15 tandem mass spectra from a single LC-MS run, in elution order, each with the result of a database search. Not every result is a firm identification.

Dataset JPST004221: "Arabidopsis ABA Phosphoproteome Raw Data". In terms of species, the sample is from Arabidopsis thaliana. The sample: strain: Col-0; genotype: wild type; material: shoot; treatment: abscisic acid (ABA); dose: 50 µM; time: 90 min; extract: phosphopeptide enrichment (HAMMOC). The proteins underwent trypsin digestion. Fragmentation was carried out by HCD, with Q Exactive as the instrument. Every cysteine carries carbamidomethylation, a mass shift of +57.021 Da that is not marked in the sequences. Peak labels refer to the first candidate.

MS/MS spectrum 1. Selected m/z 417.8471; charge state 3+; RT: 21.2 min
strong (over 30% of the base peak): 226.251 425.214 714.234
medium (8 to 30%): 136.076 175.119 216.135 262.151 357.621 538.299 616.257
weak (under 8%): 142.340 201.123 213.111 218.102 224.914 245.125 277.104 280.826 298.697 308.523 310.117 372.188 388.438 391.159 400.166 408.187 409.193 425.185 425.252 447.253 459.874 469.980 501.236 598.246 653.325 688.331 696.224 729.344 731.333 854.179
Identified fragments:
m/z 175.119: y1 +R
m/z 262.151: y2 +S
m/z 425.214: y3 +Y
m/z 213.111: y3²⁺
m/z 538.299: y4 +I
m/z 653.325: y5 +D
m/z 216.135: b2 +SK
m/z 714.234: b6
m/z 357.621: b6²⁺
m/z 245.125: y2-NH3
m/z 408.187: y3-NH3
m/z 372.188: b4-H3PO4
m/z 616.257: b6-H3PO4
m/z 696.224: b6-H2O
m/z 729.344: b7-H3PO4
m/z 136.076: Y immonium
Proposed peptides: {"SKS(ph)SEDIYSR": "low", "SKSS(ph)EDIYSR": "low"}
Too few site-determining ions to place the modification firmly.

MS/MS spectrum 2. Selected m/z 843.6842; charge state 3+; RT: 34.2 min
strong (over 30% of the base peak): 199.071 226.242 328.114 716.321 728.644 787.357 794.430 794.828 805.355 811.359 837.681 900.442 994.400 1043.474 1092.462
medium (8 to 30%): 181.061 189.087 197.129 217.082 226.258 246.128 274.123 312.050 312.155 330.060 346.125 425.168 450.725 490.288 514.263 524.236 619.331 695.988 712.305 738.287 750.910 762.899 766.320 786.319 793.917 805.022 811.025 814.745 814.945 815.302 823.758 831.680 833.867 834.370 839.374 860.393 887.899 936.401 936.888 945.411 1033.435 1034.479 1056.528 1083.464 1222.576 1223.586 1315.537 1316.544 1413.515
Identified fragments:
m/z 514.263: y4
m/z 716.321: y6 +SD
m/z 787.357: y7 +A
m/z 900.442: y8 +I
m/z 450.725: y8²⁺
m/z 1056.528: y10 +GV
m/z 936.888: y17²⁺
m/z 994.400: y18²⁺ +D
m/z 1092.462: y20²⁺ +PV
m/z 728.644: y20³⁺
m/z 217.082: b2 +ES
m/z 346.125: b3 +E
m/z 815.302: b15²⁺
m/z 887.899: y17-H3PO4²⁺
m/z 945.411: y18-H3PO4²⁺
m/z 1043.474: y20-H3PO4²⁺
m/z 1083.464: y20-H2O²⁺
m/z 199.071: b2-H2O
m/z 328.114: b3-H2O
m/z 425.168: b4-H2O
m/z 524.236: b5-H2O
m/z 766.320: b15-H3PO4²⁺
m/z 189.087: a2
m/z 811.025: precursor-H3PO4³⁺
m/z 837.681: precursor-H2O³⁺
m/z 197.129: internal-PV
m/z 312.155: internal-PVD
m/z 811.359: precursor-H3PO4³⁺+i
Proposed peptides: {"ESEPVDGS(ph)KDSM(ox)DGVIASDEHTK": "low", "ESEPVDGSKDS(ph)M(ox)DGVIASDEHTK": "low"}
Too few site-determining ions to place the modification firmly.

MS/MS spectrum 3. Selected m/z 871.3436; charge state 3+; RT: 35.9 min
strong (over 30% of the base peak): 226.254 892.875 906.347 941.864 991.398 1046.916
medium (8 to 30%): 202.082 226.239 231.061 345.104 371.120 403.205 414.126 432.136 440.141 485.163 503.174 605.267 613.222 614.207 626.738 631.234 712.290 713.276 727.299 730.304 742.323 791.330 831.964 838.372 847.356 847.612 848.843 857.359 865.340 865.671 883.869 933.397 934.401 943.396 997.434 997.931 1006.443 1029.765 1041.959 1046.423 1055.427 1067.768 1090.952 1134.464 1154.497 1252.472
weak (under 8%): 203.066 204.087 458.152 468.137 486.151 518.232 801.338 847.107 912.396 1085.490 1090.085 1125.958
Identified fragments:
m/z 403.205: y3 +NNR
m/z 518.232: y4 +D
m/z 605.267: y5 +S
m/z 742.323: y6 +H
m/z 1252.472: y11
m/z 626.738: y11²⁺
m/z 906.347: y16²⁺
m/z 941.864: y17²⁺ +A
m/z 991.398: y18²⁺ +V
m/z 1055.427: y19²⁺ +Q
m/z 1090.952: y20²⁺ +A
m/z 1134.464: y21²⁺ +S
m/z 231.061: b2 +DD
m/z 345.104: b3 +N
m/z 432.136: b4 +S
m/z 503.174: b5 +A
m/z 631.234: b6 +Q
m/z 730.304: b7 +V
m/z 801.338: b8 +A
m/z 912.396: y8-H3PO4
m/z 1154.497: y11-H3PO4
m/z 857.359: y16-H3PO4²⁺
m/z 892.875: y17-H3PO4²⁺
m/z 1006.443: y19-H3PO4²⁺
m/z 1046.423: y19-H2O²⁺
m/z 1046.916: y19-NH3²⁺
m/z 1041.959: y20-H3PO4²⁺
m/z 1125.958: y21-NH3²⁺
m/z 414.126: b4-H2O
m/z 485.163: b5-H2O
m/z 486.151: b5-NH3
m/z 613.222: b6-H2O
m/z 614.207: b6-NH3
m/z 712.290: b7-H2O
m/z 713.276: b7-NH3
m/z 203.066: a2
m/z 865.340: precursor-H2O³⁺
m/z 865.671: precursor-NH3³⁺
m/z 202.082: internal-NS
Proposed peptides: {"DDNSAQVADDESLGGQTS(ph)HSDNNR": "medium", "DDNSAQVADDESLGGQT(ph)SHSDNNR": "very low"}
Too few site-determining ions to place the modification firmly.

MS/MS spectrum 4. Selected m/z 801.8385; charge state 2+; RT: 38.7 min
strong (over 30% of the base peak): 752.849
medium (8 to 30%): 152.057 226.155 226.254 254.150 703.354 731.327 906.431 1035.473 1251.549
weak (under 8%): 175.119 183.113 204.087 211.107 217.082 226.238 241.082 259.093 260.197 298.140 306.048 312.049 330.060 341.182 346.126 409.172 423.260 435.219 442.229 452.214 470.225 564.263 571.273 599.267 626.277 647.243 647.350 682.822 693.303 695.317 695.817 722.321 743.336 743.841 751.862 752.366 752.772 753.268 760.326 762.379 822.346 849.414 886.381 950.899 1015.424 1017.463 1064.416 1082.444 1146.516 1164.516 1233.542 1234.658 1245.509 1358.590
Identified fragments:
m/z 260.197: y2 +LK
m/z 423.260: y3 +Y
m/z 647.350: y5 +SH
m/z 762.379: y6 +D
m/z 849.414: y7 +S
m/z 906.431: y8 +G
m/z 1035.473: y9 +E
m/z 1164.516: y10 +E
m/z 1251.549: y11 +S
m/z 626.277: y11²⁺
m/z 682.822: y12²⁺ +I
m/z 1017.463: y9-H2O
m/z 1146.516: y10-H2O
m/z 1233.542: y11-H2O
m/z 254.150: b3-H3PO4
m/z 341.182: b4-H3PO4
m/z 470.225: b5-H3PO4
m/z 599.267: b6-H3PO4
m/z 1082.444: b11-H3PO4
m/z 1245.509: b12-H3PO4
m/z 1358.590: b13-H3PO4
m/z 752.849: precursor-H3PO4²⁺
m/z 217.082: internal-SE
m/z 241.082: internal-EE-H2O
m/z 259.093: internal-EE
m/z 346.126: internal-SEE
Proposed peptides: {"AS(ph)ISEEGSDSHYLK": "high"}
Molecular formula: C64H100N17O29P

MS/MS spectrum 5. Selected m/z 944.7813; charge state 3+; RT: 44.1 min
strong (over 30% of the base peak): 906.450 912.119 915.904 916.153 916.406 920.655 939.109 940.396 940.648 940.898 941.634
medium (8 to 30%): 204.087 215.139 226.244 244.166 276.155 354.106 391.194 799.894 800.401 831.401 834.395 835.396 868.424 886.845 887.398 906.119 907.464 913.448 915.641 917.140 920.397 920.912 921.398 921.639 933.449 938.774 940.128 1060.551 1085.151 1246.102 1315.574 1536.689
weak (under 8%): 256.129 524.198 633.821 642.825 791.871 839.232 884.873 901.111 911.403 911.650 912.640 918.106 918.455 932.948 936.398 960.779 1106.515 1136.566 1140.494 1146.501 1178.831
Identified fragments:
m/z 244.166: y2 +PK
m/z 1060.551: b9
m/z 642.825: b11²⁺ +HS
m/z 799.894: b13²⁺ +WQ
m/z 868.424: b14²⁺ +H
m/z 932.948: b15²⁺ +E
m/z 1136.566: y10-H3PO4
m/z 633.821: b11-H2O²⁺
m/z 1246.102: b21-H3PO4²⁺
m/z 912.119: precursor-H3PO4³⁺
m/z 938.774: precursor-H2O³⁺
m/z 939.109: precursor-NH3³⁺
m/z 800.401: b13²⁺+i
m/z 933.449: b15²⁺+i
Proposed peptides: {"VLRPNHVEDHSWQHETLTNQS(ph)PK": "medium", "VLRPNHVEDHSWQHET(ph)LTNQSPK": "very low", "VLRPNHVEDHSWQHETLT(ph)NQSPK": "very low"}
Too few site-determining ions to place the modification firmly.

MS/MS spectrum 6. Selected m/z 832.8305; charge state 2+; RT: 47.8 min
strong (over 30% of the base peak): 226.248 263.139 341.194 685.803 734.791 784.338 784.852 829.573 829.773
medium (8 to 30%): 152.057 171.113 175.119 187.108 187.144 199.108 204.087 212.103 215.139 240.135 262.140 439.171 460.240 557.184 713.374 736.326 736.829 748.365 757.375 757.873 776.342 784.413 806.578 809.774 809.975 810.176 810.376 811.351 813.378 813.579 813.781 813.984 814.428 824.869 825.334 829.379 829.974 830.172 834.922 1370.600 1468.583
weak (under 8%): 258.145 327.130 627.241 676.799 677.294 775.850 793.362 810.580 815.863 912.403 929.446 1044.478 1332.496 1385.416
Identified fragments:
m/z 460.240: y4
m/z 627.241: y5 +S(ph)
m/z 187.108: b2 +VS
m/z 258.145: y2-H2O
Proposed peptides: {"VSFSDNEMQS(ph)PSEK": "low"}

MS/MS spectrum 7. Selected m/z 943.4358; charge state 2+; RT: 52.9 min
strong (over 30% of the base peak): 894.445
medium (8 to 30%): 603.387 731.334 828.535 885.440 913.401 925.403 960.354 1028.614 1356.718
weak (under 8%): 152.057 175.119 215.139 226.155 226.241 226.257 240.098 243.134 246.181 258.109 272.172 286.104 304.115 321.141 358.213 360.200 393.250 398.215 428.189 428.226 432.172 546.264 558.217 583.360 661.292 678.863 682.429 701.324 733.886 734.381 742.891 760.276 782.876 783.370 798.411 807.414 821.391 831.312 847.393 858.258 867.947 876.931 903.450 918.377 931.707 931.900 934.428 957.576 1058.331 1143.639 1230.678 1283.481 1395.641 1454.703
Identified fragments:
m/z 246.181: y2 +VK
m/z 393.250: y3 +F
m/z 603.387: y5 +PI
m/z 828.535: y7 +PK
m/z 957.576: y8 +E
m/z 1028.614: y9 +A
m/z 1143.639: y10 +D
m/z 1230.678: y11 +S
m/z 1454.703: y13 +GS(ph)
m/z 304.115: b3 +SSE
m/z 432.172: b4 +Q
m/z 858.258: b8
m/z 1058.331: b10 +AE
m/z 1283.481: b12 +PK
m/z 1356.718: y13-H3PO4
m/z 678.863: y13-H3PO4²⁺
m/z 742.891: y14-H3PO4²⁺
m/z 782.876: y14-H2O²⁺
m/z 783.370: y14-NH3²⁺
m/z 807.414: y15-H3PO4²⁺
m/z 847.393: y15-H2O²⁺
m/z 286.104: b3-H2O
m/z 558.217: b6-H3PO4
m/z 760.276: b8-H3PO4
m/z 831.312: b9-H3PO4
m/z 960.354: b10-H3PO4
m/z 1395.641: b14-H3PO4
m/z 821.391: b16-H3PO4²⁺
m/z 894.445: precursor-H3PO4²⁺
m/z 934.428: precursor-H2O²⁺
m/z 226.155: internal-PK
m/z 240.098: internal-EQ-H2O
m/z 258.109: internal-EQ
m/z 358.213: internal-PIF
m/z 583.360: internal-PKPIF
m/z 682.429: internal-PKPIFV
Proposed peptides: {"SSEQGS(ph)SDAEPKPIFVK": "high"}
Molecular formula: C78H125N20O32P

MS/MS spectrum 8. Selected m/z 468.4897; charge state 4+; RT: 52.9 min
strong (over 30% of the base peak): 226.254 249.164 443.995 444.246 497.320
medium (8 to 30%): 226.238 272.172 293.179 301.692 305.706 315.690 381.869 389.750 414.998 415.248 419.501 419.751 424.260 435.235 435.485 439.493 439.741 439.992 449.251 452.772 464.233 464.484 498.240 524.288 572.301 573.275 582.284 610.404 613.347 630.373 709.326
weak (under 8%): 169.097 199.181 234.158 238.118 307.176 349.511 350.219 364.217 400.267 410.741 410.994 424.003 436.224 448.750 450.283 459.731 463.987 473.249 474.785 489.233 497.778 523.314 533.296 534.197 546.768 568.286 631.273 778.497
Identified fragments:
m/z 272.172: y2 +PR
m/z 400.267: y3 +K
m/z 497.320: y4 +P
m/z 249.164: y4²⁺
m/z 610.404: y5 +L
m/z 305.706: y5²⁺
m/z 778.497: y7 +PA
m/z 389.750: y7²⁺
m/z 473.249: y8²⁺ +S(ph)
m/z 572.301: y10²⁺ +PT
m/z 381.869: y10³⁺
m/z 436.224: y11³⁺ +Y
m/z 631.273: b10²⁺
m/z 424.260: y8-H3PO4²⁺
m/z 474.785: y9-H3PO4²⁺
m/z 523.314: y10-H3PO4²⁺
m/z 234.158: b4-H3PO4²⁺
m/z 630.373: b5-H3PO4
m/z 315.690: b5-H3PO4²⁺
m/z 364.217: b6-H3PO4²⁺
m/z 498.240: b8-H3PO4²⁺
m/z 546.768: b9-H3PO4²⁺
m/z 582.284: b10-H3PO4²⁺
m/z 443.995: precursor-H3PO4⁴⁺
m/z 463.987: precursor-H2O⁴⁺
m/z 464.233: precursor-NH3⁴⁺
m/z 169.097: internal-PA
m/z 534.197: internal-PTS(ph)PA
m/z 444.246: precursor-H3PO4⁴⁺+i
m/z 464.484: precursor-NH3⁴⁺+i
Proposed peptides: {"KRLS(ph)YPTS(ph)PALPKPR": "high"}
Molecular formula: C78H133N23O26P2

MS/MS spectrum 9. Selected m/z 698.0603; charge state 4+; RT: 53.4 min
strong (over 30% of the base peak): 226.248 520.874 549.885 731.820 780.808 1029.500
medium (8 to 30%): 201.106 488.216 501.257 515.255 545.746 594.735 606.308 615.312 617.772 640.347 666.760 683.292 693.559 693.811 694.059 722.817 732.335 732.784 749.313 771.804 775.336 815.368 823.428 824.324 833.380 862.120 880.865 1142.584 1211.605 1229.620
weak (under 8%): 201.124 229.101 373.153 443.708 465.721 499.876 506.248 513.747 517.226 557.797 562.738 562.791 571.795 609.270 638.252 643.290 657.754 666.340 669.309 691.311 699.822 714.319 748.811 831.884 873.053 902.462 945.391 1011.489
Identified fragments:
m/z 594.735: y10²⁺
m/z 638.252: y11²⁺ +S
m/z 666.760: y12²⁺ +G
m/z 780.808: y14²⁺ +PM
m/z 520.874: y14³⁺
m/z 824.324: y15²⁺ +S
m/z 549.885: y15³⁺
m/z 880.865: y16²⁺ +L
m/z 873.053: y24³⁺
m/z 732.335: b7
m/z 833.380: b8 +T
m/z 465.721: b9²⁺ +P
m/z 1029.500: b10 +V
m/z 515.255: b10²⁺
m/z 1142.584: b11 +L
m/z 571.795: b11²⁺
m/z 1229.620: b12 +S
m/z 615.312: b12²⁺
m/z 545.746: y10-H3PO4²⁺
m/z 562.738: y10-CH4SO²⁺
m/z 617.772: y12-H3PO4²⁺
m/z 657.754: y12-H2O²⁺
m/z 683.292: y13-H3PO4²⁺
m/z 731.820: y14-H3PO4²⁺
m/z 748.811: y14-CH4SO²⁺
m/z 771.804: y14-H2O²⁺
m/z 775.336: y15-H3PO4²⁺
m/z 831.884: y16-H3PO4²⁺
m/z 714.319: b7-H2O
m/z 815.368: b8-H2O
m/z 1011.489: b10-H2O
m/z 506.248: b10-H2O²⁺
m/z 562.791: b11-H2O²⁺
m/z 1211.605: b12-H2O
m/z 606.308: b12-H2O²⁺
m/z 693.559: precursor-H2O⁴⁺
m/z 201.106: internal-PM-CO
m/z 201.124: internal-LS
m/z 229.101: internal-PM
m/z 373.153: internal-SPMG
m/z 643.290: internal-PPHSHS
m/z 693.811: precursor-H2O⁴⁺+i
m/z 694.059: precursor-H2O⁴⁺+2i
m/z 749.313: y14-CH4SO²⁺+i
Proposed peptides: {"TATSFHSTPVLSPMGSPPHSHSS(ph)M(ox)GR": "very low", "TATSFHSTPVLSPMGSPPHSHS(ph)SM(ox)GR": "very low", "TATSFHSTPVLSPMGSPPHS(ph)HSSM(ox)GR": "very low"}
Too few site-determining ions to place the modification firmly.

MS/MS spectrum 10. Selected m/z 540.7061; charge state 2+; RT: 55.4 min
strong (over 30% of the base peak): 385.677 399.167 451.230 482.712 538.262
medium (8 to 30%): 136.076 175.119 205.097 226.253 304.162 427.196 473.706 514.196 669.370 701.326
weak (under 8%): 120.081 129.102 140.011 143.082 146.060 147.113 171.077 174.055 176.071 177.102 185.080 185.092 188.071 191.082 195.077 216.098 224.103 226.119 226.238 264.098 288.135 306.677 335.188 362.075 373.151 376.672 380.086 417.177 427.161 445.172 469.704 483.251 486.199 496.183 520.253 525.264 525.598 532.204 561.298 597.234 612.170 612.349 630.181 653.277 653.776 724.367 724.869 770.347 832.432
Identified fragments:
m/z 175.119: y1 +R
m/z 304.162: y2 +E
m/z 451.230: y3 +F
m/z 538.262: y4 +S
m/z 701.326: y5 +Y
m/z 380.086: b3 +(pyro)-QTS(ph)
m/z 630.181: b5 +YS
m/z 520.253: y4-H2O
m/z 770.347: y6-H3PO4
m/z 385.677: y6-H3PO4²⁺
m/z 195.077: b2-H2O
m/z 362.075: b3-H2O
m/z 445.172: b4-H3PO4
m/z 532.204: b5-H3PO4
m/z 612.170: b5-H2O
m/z 185.092: a2
m/z 120.081: F immonium
m/z 136.076: Y immonium
Proposed peptides: {"(pyro)-QTS(ph)YSFER": "medium", "(pyro)-QT(ph)SYSFER": "very low"}
Too few site-determining ions to place the modification firmly.

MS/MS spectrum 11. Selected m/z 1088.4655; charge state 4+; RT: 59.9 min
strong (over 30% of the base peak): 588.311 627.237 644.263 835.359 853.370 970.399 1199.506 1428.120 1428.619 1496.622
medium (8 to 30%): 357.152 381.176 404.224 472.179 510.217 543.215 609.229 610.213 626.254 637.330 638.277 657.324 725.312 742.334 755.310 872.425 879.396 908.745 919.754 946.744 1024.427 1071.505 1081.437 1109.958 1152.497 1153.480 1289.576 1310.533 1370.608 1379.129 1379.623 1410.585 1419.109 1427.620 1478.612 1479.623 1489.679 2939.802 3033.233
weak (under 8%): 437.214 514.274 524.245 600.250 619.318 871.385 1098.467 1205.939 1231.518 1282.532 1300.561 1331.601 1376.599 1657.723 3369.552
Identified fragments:
m/z 404.224: y3 +QTR
m/z 588.311: y5 +PS
m/z 755.310: y6 +S(ph)
m/z 970.399: y8 +SQ
m/z 1098.467: y9 +Q
m/z 1199.506: y10 +T
m/z 600.250: y10²⁺
m/z 1428.619: y12 +TQ
m/z 1081.437: y19²⁺
m/z 1109.958: y20²⁺ +G
m/z 1428.120: y26²⁺
m/z 357.152: b3 +NNQ
m/z 472.179: b4 +D
m/z 543.215: b5 +A
m/z 644.263: b6 +T
m/z 1024.427: b10
m/z 1153.480: b11 +E
m/z 1496.622: b14 +QSQ
m/z 657.324: y6-H3PO4
m/z 872.425: y8-H3PO4
m/z 1310.533: y11-NH3
m/z 1410.585: y12-H2O
m/z 1379.129: y26-H3PO4²⁺
m/z 1419.109: y26-H2O²⁺
m/z 626.254: b6-H2O
m/z 627.237: b6-NH3
m/z 1478.612: b14-H2O
m/z 381.176: internal-PPGE
m/z 437.214: internal-QPPN
m/z 510.217: internal-PPGEE
m/z 524.245: internal-PPNQS
m/z 637.330: internal-PPNQSI
m/z 638.277: internal-PPGEEQ
m/z 1379.623: y26-H3PO4²⁺+i
m/z 1479.623: b14-H2O+i
Proposed peptides: {"NNQDATPPGEEQSQPPNQSIGNGGDDFQTQTQSQS(ph)PSQTR": "fairly high"}
Molecular formula: C171H265N56O76P

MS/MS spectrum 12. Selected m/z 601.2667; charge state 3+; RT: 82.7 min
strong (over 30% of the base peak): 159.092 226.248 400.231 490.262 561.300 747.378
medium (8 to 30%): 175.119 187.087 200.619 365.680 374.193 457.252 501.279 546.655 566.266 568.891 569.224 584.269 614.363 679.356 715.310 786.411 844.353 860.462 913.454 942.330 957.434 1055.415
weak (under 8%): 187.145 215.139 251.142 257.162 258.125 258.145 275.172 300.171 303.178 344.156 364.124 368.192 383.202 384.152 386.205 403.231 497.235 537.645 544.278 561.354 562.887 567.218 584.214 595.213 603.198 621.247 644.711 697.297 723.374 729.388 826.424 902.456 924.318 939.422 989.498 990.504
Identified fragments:
m/z 275.172: y2 +QK
m/z 403.231: y3 +Q
m/z 490.262: y4 +S
m/z 561.300: y5 +A
m/z 747.378: y6 +W
m/z 374.193: y6²⁺
m/z 860.462: y7 +L
m/z 989.498: y8 +E
m/z 595.213: b5
m/z 942.330: b8 +SME
m/z 1055.415: b9 +L
m/z 257.162: y2-H2O
m/z 258.145: y2-NH3
m/z 386.205: y3-NH3
m/z 544.278: y5-NH3
m/z 365.680: y6-NH3²⁺
m/z 368.192: b4-H3PO4
m/z 497.235: b5-H3PO4
m/z 584.269: b6-H3PO4
m/z 715.310: b7-H3PO4
m/z 844.353: b8-H3PO4
m/z 924.318: b8-H2O
m/z 957.434: b9-H3PO4
m/z 567.218: a5
m/z 258.125: internal-WA
m/z 300.171: internal-LW
m/z 344.156: internal-SQQ
m/z 159.092: W immonium
m/z 990.504: y8+i
Proposed peptides: {"INS(ph)AESMELWASQQK": "fairly high"}
Molecular formula: C73H117N20O29PS

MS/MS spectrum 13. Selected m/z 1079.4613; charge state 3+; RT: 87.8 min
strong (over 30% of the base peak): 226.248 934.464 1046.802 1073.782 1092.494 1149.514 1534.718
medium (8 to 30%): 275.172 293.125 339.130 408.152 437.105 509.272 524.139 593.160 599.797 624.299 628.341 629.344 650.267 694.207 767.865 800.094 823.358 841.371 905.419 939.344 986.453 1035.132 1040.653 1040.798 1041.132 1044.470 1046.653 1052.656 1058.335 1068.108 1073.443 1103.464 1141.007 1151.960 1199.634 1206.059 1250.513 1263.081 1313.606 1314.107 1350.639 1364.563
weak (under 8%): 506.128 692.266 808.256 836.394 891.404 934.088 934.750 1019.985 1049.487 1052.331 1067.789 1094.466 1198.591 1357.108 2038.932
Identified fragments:
m/z 275.172: y3 +GAK
m/z 509.272: y5 +SF
m/z 624.299: y6 +D
m/z 934.464: y9 +PNV
m/z 1049.487: y10 +D
m/z 1350.639: y13 +GPF
m/z 1534.718: y15 +PS
m/z 767.865: y15²⁺
m/z 836.394: y16²⁺ +H
m/z 986.453: y18²⁺ +YH
m/z 1092.494: y20²⁺ +PD
m/z 1149.514: y21²⁺ +N
m/z 1206.059: y22²⁺ +I
m/z 1263.081: y23²⁺ +N
m/z 1313.606: y24²⁺ +T
m/z 1357.108: y25²⁺ +S
m/z 437.105: b4
m/z 524.139: b5 +S
m/z 939.344: b9
m/z 1151.960: b21²⁺
m/z 1364.563: b25²⁺
m/z 1141.007: y21-NH3²⁺
m/z 339.130: b4-H3PO4
m/z 506.128: b5-H2O
m/z 593.160: b6-H2O
m/z 694.207: b7-H2O
m/z 808.256: b8-H2O
m/z 841.371: b9-H3PO4
m/z 1046.802: precursor-H3PO4³⁺
m/z 1073.782: precursor-NH3³⁺
m/z 650.267: internal-PDYHH
m/z 1314.107: y24²⁺+i
Proposed peptides: {"(pyro)-QS(ph)SASSTNINPDYHHPSGPFDPNVDSFGAK": "low", "(pyro)-QSS(ph)ASSTNINPDYHHPSGPFDPNVDSFGAK": "low"}
Too few site-determining ions to place the modification firmly.

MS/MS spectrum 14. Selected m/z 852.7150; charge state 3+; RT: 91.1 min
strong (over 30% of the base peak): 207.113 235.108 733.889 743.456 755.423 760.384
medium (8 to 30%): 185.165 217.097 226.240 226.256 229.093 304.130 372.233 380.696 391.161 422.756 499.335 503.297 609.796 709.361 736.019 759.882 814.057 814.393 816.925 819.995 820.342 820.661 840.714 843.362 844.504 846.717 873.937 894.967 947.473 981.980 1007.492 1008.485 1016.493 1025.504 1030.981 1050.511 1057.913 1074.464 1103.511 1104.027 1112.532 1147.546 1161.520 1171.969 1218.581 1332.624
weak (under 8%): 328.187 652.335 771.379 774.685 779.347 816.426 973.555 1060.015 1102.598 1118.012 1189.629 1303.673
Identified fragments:
m/z 499.335: y4
m/z 743.456: y6 +PF
m/z 372.233: y6²⁺
m/z 844.504: y7 +T
m/z 422.756: y7²⁺
m/z 973.555: y8 +E
m/z 1102.598: y9 +E
m/z 1189.629: y10 +S
m/z 1303.673: y12 +GG
m/z 652.335: y12²⁺
m/z 709.361: y13²⁺ +N
m/z 759.882: y14²⁺ +T
m/z 816.426: y15²⁺ +L
m/z 873.937: y16²⁺ +D
m/z 947.473: y17²⁺ +F
m/z 1030.981: y18²⁺ +S(ph)
m/z 1118.012: y20²⁺ +SS
m/z 1161.520: y21²⁺ +S
m/z 774.685: y21³⁺
m/z 235.108: b2 +FS
m/z 981.980: y18-H3PO4²⁺
m/z 1025.504: y19-H3PO4²⁺
m/z 1112.532: y21-H3PO4²⁺
m/z 217.097: b2-H2O
m/z 304.130: b3-H2O
m/z 391.161: b4-H2O
m/z 207.113: a2
m/z 846.717: precursor-H2O³⁺
m/z 229.093: internal-NGG
Proposed peptides: {"FSSSSS(ph)FDLTNGGSEETPFPVKR": "fairly high"}
Molecular formula: C108H163N28O42P

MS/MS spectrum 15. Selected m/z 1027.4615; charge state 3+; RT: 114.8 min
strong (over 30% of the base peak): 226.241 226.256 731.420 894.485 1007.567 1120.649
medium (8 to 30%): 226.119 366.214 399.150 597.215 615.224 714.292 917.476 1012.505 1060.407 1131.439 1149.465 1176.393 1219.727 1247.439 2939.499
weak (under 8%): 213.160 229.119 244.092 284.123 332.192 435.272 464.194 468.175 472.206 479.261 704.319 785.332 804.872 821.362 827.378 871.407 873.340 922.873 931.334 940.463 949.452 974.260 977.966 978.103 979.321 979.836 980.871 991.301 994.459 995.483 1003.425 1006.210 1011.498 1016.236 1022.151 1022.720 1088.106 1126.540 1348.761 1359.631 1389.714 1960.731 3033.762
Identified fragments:
m/z 435.272: y3 +IFR
m/z 731.420: y6 +PQA
m/z 366.214: y6²⁺
m/z 894.485: y7 +Y
m/z 1007.567: y8 +L
m/z 1120.649: y9 +I
m/z 1219.727: y10 +V
m/z 1348.761: y11 +E
m/z 917.476: y16²⁺
m/z 464.194: b3 +WNY
m/z 1176.393: b10
m/z 1247.439: b11 +A
m/z 1960.731: b18
m/z 1149.465: b11-H3PO4
m/z 213.160: internal-VI
m/z 226.119: internal-PQ
m/z 229.119: internal-EV
m/z 284.123: internal-PGE
m/z 399.150: internal-PGED
m/z 615.224: internal-PGEDSE
Proposed peptides: {"WNYDGS(ph)STGQAPGEDSEVILYPQAIFR": "low", "WNYDGSS(ph)TGQAPGEDSEVILYPQAIFR": "very low", "WNYDGSST(ph)GQAPGEDSEVILYPQAIFR": "very low"}
Too few site-determining ions to place the modification firmly.